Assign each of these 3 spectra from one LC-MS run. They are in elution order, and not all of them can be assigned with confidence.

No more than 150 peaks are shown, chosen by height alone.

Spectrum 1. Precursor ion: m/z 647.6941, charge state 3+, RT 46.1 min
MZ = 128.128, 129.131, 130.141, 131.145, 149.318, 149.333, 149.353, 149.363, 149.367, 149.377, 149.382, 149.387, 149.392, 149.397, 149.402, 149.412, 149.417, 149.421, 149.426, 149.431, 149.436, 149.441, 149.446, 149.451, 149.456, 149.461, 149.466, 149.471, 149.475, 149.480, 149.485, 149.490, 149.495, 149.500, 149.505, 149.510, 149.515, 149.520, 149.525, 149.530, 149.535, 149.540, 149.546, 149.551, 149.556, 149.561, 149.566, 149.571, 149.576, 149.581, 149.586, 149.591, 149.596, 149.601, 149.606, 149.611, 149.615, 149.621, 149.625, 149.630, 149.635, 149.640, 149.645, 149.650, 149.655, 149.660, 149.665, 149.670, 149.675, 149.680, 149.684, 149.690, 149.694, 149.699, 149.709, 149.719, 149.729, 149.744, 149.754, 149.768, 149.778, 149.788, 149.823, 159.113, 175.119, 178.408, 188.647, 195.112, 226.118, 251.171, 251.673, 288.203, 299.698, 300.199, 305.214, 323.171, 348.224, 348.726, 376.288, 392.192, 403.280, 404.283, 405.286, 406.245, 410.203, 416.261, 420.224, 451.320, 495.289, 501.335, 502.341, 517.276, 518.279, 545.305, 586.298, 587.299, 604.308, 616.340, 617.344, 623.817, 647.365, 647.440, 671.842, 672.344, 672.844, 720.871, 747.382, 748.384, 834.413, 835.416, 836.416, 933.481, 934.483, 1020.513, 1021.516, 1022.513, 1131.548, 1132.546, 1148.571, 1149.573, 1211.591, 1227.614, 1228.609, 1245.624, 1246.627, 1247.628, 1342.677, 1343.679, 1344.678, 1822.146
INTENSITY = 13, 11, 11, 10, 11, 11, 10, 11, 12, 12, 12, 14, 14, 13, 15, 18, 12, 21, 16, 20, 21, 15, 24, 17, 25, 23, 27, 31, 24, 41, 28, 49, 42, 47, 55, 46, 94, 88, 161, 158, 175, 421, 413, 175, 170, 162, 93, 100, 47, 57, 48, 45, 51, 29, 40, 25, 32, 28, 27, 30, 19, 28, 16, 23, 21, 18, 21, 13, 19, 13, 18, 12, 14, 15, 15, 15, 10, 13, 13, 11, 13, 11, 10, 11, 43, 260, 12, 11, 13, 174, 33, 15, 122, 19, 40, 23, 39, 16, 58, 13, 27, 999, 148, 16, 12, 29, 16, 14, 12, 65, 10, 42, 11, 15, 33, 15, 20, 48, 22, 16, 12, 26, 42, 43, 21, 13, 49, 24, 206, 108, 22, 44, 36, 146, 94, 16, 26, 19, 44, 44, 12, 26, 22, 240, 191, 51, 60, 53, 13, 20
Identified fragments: nothing assigned
Interpretation: no reliable match
A peptide near this m/z would explain some peaks: [TMTpro]-VPPPPQSVSMAEQLR (3+, m/z 647.36): 175.119 is y1, 288.203 is y2, 416.261 is y3, 501.335 is b2, 545.305 is y4, 616.340 is y5, 747.382 is y6, 834.413 is y7, 933.481 is y8, 1020.513 is y9, 1148.571 is y10, 1245.624 is y11, 1342.677 is y12

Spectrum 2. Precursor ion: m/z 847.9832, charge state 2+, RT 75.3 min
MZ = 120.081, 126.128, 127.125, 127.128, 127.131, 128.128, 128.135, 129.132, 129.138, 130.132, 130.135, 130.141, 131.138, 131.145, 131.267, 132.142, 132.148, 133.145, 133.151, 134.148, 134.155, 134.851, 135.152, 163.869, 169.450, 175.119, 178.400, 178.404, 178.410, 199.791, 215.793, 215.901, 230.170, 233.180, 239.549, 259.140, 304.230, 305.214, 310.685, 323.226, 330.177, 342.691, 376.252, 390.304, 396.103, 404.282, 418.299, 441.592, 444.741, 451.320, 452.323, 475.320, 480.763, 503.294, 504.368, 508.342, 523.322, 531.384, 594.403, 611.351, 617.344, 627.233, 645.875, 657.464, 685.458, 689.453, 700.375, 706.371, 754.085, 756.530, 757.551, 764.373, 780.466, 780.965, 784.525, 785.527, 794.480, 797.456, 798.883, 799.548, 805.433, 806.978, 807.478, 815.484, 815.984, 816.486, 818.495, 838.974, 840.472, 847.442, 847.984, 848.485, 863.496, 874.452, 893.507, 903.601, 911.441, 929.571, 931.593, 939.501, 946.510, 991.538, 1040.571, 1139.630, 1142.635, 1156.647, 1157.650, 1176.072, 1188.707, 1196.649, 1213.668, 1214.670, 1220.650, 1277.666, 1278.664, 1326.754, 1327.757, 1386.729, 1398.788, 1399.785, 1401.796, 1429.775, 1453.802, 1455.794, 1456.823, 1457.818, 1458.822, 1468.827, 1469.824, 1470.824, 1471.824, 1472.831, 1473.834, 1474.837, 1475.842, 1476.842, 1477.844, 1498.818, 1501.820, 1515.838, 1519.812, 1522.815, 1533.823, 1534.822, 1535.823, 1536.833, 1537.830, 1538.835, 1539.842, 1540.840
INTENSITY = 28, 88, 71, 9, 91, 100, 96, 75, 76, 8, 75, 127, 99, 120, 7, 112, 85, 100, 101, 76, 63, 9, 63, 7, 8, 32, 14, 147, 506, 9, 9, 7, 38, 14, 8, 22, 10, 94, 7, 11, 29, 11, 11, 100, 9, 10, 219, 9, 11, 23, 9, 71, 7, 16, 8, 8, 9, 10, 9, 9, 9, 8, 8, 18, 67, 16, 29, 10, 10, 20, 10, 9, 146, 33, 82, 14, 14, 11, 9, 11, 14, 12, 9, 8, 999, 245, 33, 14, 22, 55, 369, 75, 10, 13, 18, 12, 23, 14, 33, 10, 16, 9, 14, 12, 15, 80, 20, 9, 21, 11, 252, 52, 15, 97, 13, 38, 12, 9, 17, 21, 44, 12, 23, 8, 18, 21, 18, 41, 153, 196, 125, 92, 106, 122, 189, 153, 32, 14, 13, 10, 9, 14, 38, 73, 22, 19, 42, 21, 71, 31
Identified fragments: nothing assigned
Interpretation: unassigned

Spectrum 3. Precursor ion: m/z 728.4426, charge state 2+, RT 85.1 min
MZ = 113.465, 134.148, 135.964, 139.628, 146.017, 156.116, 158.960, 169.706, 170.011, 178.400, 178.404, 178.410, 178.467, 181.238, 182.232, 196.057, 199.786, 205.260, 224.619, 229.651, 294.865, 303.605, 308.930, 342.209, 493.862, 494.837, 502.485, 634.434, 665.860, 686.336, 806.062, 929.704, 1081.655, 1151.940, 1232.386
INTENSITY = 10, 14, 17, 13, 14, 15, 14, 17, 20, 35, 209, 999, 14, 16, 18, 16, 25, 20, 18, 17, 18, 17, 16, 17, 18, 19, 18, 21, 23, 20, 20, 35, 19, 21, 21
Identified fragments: nothing assigned
Interpretation: no reliable match

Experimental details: This one is from Homo sapiens. Sample details: strain: HCT116; material: cell lysate; extract: soluble fraction after 48-58 °C heat gradient; multiplexed treatments: water control, O-acetyl-ADP-ribose, ADP-ribose, nicotinamide, NAD, AMP (1 mM each). enzyme=trypsin. Data were collected with HCD fragmentation on Orbitrap Fusion Lumos.